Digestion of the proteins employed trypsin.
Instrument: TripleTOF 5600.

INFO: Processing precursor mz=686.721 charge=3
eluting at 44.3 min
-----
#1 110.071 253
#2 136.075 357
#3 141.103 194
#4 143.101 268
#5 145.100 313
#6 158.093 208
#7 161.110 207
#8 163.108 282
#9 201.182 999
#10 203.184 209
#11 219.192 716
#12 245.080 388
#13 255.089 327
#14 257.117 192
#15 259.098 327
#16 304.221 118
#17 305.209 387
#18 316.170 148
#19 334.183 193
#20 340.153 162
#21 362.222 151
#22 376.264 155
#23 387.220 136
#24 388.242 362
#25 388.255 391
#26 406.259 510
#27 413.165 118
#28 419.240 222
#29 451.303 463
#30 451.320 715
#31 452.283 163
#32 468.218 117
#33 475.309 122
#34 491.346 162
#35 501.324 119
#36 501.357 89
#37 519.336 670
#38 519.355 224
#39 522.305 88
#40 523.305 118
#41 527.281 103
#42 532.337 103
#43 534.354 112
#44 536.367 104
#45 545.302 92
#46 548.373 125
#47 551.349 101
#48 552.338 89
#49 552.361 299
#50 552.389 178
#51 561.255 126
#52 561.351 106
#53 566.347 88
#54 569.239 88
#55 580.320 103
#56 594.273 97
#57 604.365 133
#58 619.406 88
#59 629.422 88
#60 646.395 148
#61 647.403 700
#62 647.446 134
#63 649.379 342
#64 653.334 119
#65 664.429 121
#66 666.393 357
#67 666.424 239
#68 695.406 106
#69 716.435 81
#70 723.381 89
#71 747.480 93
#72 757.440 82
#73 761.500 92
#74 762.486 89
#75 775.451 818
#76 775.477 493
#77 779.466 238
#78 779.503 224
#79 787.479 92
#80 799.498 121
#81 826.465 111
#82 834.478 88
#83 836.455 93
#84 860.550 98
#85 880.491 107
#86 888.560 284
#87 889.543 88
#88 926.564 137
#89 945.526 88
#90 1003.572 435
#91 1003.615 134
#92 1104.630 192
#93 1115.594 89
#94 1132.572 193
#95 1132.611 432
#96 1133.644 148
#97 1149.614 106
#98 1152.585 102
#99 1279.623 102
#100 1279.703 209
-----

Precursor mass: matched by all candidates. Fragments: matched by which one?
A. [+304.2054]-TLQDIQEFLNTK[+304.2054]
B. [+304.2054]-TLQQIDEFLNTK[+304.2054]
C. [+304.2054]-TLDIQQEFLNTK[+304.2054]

The peptide is [+304.2054]-TLQQIDEFLNTK[+304.2054] (B).

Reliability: high
Interpreted peaks:
m/z 406.259: b1
m/z 451.320: y1
m/z 491.346: a2
m/z 519.336: b2
m/z 534.354: y2-H2O
m/z 552.361: y2
m/z 619.406: a3
m/z 647.403: b3
m/z 649.379: y3-NH3
m/z 757.440: b4-H2O
m/z 775.451: b4
m/z 779.503: y4
m/z 860.550: a5
m/z 888.560: b5
m/z 926.564: y5
m/z 1003.572: b6
m/z 1115.594: b7-NH3
m/z 1132.611: b7
m/z 1279.703: b8